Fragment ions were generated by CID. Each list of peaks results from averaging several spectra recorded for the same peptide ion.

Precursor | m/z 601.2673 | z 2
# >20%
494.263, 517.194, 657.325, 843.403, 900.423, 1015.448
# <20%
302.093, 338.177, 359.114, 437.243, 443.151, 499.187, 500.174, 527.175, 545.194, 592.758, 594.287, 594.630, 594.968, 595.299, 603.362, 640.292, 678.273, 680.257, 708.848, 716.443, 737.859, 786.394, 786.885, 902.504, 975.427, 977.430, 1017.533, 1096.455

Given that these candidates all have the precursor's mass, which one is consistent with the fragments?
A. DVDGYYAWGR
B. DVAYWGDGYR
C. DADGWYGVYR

C

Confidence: near certain
Ions assigned: b3 = 302.093, y2 = 338.177, b4 = 359.114, y3 = 437.243, y4 = 494.263, a5 = 517.194, b5-H2O = 527.175, b5 = 545.194, y5-NH3 = 640.292, y5 = 657.325, y6 = 843.403, y7 = 900.423, y8 = 1015.448